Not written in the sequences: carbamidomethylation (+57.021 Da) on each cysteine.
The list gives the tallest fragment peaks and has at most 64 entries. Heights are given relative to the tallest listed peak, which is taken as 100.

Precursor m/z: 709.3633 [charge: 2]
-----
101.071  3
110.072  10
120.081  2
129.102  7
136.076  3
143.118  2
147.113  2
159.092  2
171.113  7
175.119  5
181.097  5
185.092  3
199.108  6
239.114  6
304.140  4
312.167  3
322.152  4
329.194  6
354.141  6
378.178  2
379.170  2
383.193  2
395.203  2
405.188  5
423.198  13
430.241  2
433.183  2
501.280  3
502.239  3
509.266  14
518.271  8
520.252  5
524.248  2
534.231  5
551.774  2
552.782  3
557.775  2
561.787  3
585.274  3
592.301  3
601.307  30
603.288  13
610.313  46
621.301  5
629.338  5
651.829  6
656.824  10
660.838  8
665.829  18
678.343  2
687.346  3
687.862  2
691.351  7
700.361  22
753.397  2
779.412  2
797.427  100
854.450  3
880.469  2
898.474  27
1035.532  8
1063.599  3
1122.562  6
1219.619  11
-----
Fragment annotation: 175.119 -> y1; 329.194 -> y3; 430.241 -> y4; 501.280 -> y5; 629.338 -> y7; 797.427 -> y9; 898.474 -> y10; 1035.532 -> y11; 518.271 -> y11(2+); 1122.562 -> y12; 561.787 -> y12(2+); 1219.619 -> y13; 610.313 -> y13(2+); 660.838 -> y14(2+); 199.108 -> b2; 383.193 -> b4; 520.252 -> b5; 621.301 -> b6; 395.203 -> b8(2+); 312.167 -> y3-NH3; 779.412 -> y9-H2O; 880.469 -> y10-H2O; 509.266 -> y11-H2O(2+); 552.782 -> y12-H2O(2+); 601.307 -> y13-H2O(2+); 651.829 -> y14-H2O(2+); 181.097 -> b2-H2O; 502.239 -> b5-H2O; 603.288 -> b6-H2O; 171.113 -> a2; 185.092 -> int(PS); 239.114 -> int(HT); 304.140 -> int(PSH-H2O); 322.152 -> int(PSH); 423.198 -> int(TPSH); 110.072 -> imm(H)
Match: PTPSHTPAGAATPGR (99%)
Chemical formula: C60H96N20O20
Monoisotopic mass: 1416.7110 Da
Precursor mass error: +0.8 ppm
From protein: Splicing factor 3B subunit 1 (SF3B1, O75533)
Protein positions: 256-270
Order not fixed by the main ion series: P7-A8, G9-A10, P13-G14

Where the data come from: Biological source: Homo sapiens. The proteins underwent trypsin digestion. Note that the data were acquired on Q Exactive HF with HCD fragmentation.